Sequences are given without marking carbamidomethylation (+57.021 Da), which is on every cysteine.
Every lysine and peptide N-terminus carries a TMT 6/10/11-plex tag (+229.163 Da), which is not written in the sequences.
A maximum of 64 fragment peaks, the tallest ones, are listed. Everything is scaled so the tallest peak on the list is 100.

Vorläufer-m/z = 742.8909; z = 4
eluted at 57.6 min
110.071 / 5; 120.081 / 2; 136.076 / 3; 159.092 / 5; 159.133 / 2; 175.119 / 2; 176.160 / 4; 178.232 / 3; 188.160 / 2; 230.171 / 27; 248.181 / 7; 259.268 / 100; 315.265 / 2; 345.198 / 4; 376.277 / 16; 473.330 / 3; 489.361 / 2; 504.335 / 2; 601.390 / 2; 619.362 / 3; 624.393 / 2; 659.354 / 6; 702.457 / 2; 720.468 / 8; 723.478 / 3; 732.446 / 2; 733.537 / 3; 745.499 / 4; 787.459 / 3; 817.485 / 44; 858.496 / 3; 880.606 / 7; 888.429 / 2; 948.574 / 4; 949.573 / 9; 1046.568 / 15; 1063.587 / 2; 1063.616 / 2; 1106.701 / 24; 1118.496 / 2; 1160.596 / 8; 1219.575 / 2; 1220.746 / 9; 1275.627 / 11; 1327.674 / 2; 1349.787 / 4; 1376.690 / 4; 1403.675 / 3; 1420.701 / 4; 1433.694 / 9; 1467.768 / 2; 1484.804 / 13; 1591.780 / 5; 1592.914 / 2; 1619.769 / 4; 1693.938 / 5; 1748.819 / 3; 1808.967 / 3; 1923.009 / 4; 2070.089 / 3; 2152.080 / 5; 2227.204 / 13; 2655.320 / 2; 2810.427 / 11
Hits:
1) DKN(+0.98)GGN(+0.98)NDTGWENPEFKK	90%
2) DKN(+0.98)GGNN(+0.98)DTGWENPEFKK	5%
Calculated monoisotopic mass: 2967.5386 Da
Precursor mass error: -1.4 ppm
Explained intensity: 43%
Cleavages seen: 13 of 17
Measured neutral mass: 2967.534 Da
Stretches of unproven order: G4-N6, T9-G10, P14-E15
Peak labels (top candidate):
- imm F, 120.081
- imm W, 159.092
- whole tag, 230.171
- b1+, 345.198
- y1+, 376.277
- b2+, 702.457
- y2+, 733.537
- b3+, 817.485
- y3+, 880.606
- y5+, 1106.701
- b7+, 1160.596
- y6+, 1220.746
- b8+, 1275.627
- y7+, 1349.787
- b10+, 1433.694
- a11+, 1591.780
- b11+, 1619.769
- y10+, 1693.938
- b12+, 1748.819
- y11+, 1808.967
- y12+, 1923.009
- y15+, 2152.080

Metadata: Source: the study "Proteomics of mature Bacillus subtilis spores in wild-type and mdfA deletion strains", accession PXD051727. Species of origin: Bacillus subtilis PY79. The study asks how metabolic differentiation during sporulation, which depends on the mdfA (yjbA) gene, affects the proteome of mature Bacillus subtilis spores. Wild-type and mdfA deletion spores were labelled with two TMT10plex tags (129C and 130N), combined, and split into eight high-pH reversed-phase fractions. Sample conditions: strain: PY79; material: mature spores; extract: high pH reversed-phase peptide fraction; fraction: 3. The peptides come from proteins digested with trypsin. Mass spectrometer: Orbitrap Fusion.